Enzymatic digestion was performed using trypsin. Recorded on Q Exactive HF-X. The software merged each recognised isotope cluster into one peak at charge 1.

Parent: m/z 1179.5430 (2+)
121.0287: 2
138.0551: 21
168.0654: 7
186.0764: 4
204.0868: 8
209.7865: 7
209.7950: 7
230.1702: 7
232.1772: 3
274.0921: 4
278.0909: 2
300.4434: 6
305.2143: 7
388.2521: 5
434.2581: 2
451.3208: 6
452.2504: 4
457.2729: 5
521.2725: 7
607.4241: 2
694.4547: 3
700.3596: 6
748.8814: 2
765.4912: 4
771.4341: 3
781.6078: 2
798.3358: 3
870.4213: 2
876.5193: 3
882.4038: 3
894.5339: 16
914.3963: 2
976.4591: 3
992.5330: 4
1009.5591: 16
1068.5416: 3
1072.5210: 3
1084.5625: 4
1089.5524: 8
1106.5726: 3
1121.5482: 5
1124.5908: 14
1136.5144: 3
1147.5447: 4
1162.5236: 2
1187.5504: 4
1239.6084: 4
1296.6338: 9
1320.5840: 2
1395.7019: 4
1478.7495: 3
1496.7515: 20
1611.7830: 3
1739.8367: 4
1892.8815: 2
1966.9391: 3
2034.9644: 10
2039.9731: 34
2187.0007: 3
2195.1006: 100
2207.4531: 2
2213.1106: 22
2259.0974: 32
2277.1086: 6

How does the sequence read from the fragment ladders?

Precursor neutral mass is 2357.071 Da (m/z 1179.5430, charge state 2+).

We read the y series from the C-terminus, starting from water plus a proton (19.018):
y1 451.3208: +432.3030 = K(+304.21)
y2 607.4241: +156.1033 = R
y3 694.4547: +87.0306 = S
y4 765.4912: +71.0365 = A
y5 894.5339: +129.0427 = E
y6 1009.5591: +115.0252 = D
y7 1124.5908: +115.0317 = D
y8 1239.6084: +115.0176 = D
y9 1296.6338: +57.0254 = G
y10 1395.7019: +99.0681 = V
y11 1496.7515: +101.0496 = T
y12 1611.7830: +115.0315 = D
y 1739.8367: +128.0537 = a gap that may be Q, or A + G (this step gives no order)
Delta (MH+ - last y): 618.24 = an unread stretch

Sequence with mass gaps: <618.24><128.0537>DTVGDDDEASRK[+304.2071].

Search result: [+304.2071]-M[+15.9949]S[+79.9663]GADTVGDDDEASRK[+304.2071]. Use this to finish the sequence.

618.24: [+304.2071]-M[+15.9949]S[+79.9663], 618.241 by calculation
128.0537: GA, 128.059 by calculation
Its calculated mass is 2357.070 Da, and the precursor gives 2357.071.

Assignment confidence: 0.99
Peaks accounted for: y1 451.3208, y2 607.4241, y3 694.4547, y4 765.4912, y5 894.5339, y6 1009.5591, y7 1124.5908, y8 1239.6084, y9 1296.6338, y10 1395.7019, y11 1496.7515, y11^2+ 748.8814, y12 1611.7830, y14 1739.8367, y14^2+ 870.4213, b1 452.2504, y5-H2O 876.5193, y6-NH3 992.5330, y7-H2O 1106.5726, y11-H2O 1478.7495, b2-H3PO4 521.2725, b5-CH4SO 798.3358, b9-H3PO4 1136.5144, precursor-CH4SO^2+ 1147.5447, cleaved tag 305.2143